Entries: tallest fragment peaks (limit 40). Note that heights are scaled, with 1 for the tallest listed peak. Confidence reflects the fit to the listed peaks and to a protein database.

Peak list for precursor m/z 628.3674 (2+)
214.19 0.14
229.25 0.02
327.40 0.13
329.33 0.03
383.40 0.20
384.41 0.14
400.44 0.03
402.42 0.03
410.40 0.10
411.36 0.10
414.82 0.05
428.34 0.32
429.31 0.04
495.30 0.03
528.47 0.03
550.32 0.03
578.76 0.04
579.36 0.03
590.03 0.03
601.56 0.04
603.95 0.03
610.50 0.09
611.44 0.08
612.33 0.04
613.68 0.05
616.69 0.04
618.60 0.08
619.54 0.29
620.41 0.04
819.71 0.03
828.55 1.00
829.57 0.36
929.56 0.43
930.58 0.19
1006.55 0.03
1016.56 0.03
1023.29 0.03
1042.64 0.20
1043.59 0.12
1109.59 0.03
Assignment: VNITPLTDIAAK [almost certain, 99%]
Modified residues: none | Elemental formula: C56H98N14O18 | Precursor mass error: +1.5 ppm | Residues the ladder does not order: V1-N2, P5-L6, T7-D8, I9-A11
Peaks accounted for:
214.19 0.14 b(2)
229.25 0.02 ?
327.40 0.13 b(3)
329.33 0.03 ?
383.40 0.20 ?
384.41 0.14 ?
400.44 0.03 a(4)
402.42 0.03 y(4)
410.40 0.10 b(4)-H2O
411.36 0.10 b(4)-NH3
414.82 0.05 y(8)++
428.34 0.32 b(4)
429.31 0.04 b(4) isotope
495.30 0.03 ?
528.47 0.03 ?
550.32 0.03 ?
578.76 0.04 ?
579.36 0.03 ?
590.03 0.03 ?
601.56 0.04 ?
603.95 0.03 ?
610.50 0.09 a(6)
611.44 0.08 ?
612.33 0.04 ?
613.68 0.05 ?
616.69 0.04 ?
618.60 0.08 y(6)
619.54 0.29 p-H2O++
620.41 0.04 ?
819.71 0.03 ?
828.55 1.00 y(8)
829.57 0.36 y(8) isotope
929.56 0.43 y(9)
930.58 0.19 y(9) isotope
1006.55 0.03 ?
1016.56 0.03 ?
1023.29 0.03 ?
1042.64 0.20 y(10)
1043.59 0.12 y(10) isotope
1109.59 0.03 b(11)

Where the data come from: Organisms in this study: Bathymodiolus thermophilus and Bathymodiolus azoricus. Sample conditions: material: gill tissue. Enzymatic digestion was performed using trypsin. Low-resolution MS/MS; allow 0.5 m/z on fragment masses.